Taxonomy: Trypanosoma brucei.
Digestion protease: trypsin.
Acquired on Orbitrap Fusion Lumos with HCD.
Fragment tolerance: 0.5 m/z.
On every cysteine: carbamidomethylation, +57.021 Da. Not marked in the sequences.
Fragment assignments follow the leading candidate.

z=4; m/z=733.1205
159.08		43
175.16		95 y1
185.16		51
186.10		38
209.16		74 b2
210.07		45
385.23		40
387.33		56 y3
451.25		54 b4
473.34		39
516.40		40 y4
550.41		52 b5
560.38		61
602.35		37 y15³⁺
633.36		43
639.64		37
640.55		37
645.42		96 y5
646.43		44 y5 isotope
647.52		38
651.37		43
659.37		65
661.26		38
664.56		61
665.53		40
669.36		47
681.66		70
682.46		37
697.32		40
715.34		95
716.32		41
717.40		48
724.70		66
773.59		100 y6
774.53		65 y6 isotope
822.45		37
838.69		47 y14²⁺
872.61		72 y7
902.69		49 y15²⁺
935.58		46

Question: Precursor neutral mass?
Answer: 2928.453 Da [(m/z − 1.00728) × 4].

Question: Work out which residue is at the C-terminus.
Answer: Arginine, symbol R.

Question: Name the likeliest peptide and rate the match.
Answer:
#1 HAELVNM[Oxidation]SDLKETESEEVVKEEVLR (prob. 99%)

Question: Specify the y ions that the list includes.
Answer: y1, y3, y4, y5, y6, y7, y14 and y15.

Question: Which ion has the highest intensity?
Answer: The peak at m/z 773.59 is the ion y6, which here means the last 6 residues (KEEVLR), charge 1+.

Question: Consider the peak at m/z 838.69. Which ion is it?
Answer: m/z 838.69, ion y14²⁺, the last 14 residues (ETESEEVVKEEVLR), charge 2+.

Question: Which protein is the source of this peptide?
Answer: Uncharacterized protein (Tb11.01.6510, Q381U7), residues 46 to 70.